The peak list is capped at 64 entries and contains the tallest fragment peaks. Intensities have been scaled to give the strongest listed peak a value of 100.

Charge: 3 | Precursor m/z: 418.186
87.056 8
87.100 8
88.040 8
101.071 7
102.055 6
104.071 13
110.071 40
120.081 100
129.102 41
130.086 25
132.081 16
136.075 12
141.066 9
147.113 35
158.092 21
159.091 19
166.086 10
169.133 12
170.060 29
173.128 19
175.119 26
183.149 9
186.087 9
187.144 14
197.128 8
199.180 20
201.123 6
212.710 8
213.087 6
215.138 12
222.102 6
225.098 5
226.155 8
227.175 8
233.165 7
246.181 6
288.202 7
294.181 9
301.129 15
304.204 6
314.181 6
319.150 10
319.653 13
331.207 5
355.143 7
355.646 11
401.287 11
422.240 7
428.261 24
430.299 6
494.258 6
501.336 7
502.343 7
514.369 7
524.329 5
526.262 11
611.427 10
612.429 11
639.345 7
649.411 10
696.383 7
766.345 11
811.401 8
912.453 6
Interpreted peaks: y1 +K at 147.113, y2 +V at 246.181, y3²⁺ +F at 197.128, y6 +PDC[+58.0055] at 766.345, y1-H2O at 129.102, y1-NH3 at 130.086, D immonium at 88.040, H immonium at 110.071, F immonium at 120.081, Y immonium at 136.075, W immonium at 159.091
Best candidate: WYHPDC[+58.0055]FVK
Estimated probability: 0.99
PTMs: carboxymethylation on C6; Formula: C60H77N13O15S; Calculated mass: 1251.5383 Da; Bond coverage: 4 of 8; Taxon: Callithrix jacchus; Precursor neutral mass: 1251.536 Da; Order taken from the database: W1-H3, P4-C6

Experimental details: The study's record names Callithrix jacchus and Mus musculus. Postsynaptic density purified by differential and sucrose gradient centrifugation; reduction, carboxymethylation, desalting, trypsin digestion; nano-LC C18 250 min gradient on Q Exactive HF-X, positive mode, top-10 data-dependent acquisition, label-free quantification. Sample details: health: normal; time: adult; extract: postsynaptic density fraction. Digestion: trypsin. Note that the data were acquired on Q Exactive HF-X with HCD fragmentation.